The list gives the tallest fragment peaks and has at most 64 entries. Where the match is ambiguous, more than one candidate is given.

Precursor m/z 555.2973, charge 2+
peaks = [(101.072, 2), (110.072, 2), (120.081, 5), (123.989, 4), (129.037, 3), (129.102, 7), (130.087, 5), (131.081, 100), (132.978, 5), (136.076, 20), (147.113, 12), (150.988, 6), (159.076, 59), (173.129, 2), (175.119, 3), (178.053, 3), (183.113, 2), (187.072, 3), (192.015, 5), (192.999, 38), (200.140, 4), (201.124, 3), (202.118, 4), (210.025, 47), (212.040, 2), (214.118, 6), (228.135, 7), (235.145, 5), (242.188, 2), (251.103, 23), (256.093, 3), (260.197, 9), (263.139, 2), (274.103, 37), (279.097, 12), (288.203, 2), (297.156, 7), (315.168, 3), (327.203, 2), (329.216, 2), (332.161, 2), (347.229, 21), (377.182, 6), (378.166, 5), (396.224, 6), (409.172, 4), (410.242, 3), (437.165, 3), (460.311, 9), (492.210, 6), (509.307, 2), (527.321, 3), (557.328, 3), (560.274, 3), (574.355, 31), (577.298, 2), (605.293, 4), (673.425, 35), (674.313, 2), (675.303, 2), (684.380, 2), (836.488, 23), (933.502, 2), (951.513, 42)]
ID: SADYVNLSLK, almost certain
Mods: none; Monoisotopic mass: 1108.5764 Da; Cleavages seen: 8 of 9; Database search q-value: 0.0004; Neutral mass: 1108.580 Da
Peaks accounted for:
y1-H2O: 129.102
y1-NH3: 130.087
a2: 131.081
imm Y: 136.076
y1: 147.113
b2: 159.076
internal LS-CO: 173.129
internal LS-H2O: 183.113
internal AD: 187.072
internal NL-CO: 200.140
internal LS: 201.124
internal VN: 214.118
internal NL: 228.135
internal YV-CO: 235.145
y2-H2O: 242.188
internal DY-CO: 251.103
b3-H2O: 256.093
y2: 260.197
internal YV: 263.139
b3: 274.103
internal DY: 279.097
internal NLS-H2O: 297.156
internal NLS: 315.168
internal VNL: 327.203
y3-H2O: 329.216
y3: 347.229
internal YVN: 377.182
internal DYV: 378.166
a4: 409.172
b4: 437.165
y4: 460.311
internal DYVN: 492.210
y5-NH3: 557.328
y5: 574.355
y6: 673.425
y7: 836.488
y8-H2O: 933.502
y8: 951.513

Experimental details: The study covers Mus musculus and Rattus norvegicus. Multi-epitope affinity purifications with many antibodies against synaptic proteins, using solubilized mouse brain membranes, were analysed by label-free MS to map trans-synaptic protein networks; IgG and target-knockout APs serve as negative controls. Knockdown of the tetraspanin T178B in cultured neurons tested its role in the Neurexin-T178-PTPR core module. Proteolysis: trypsin.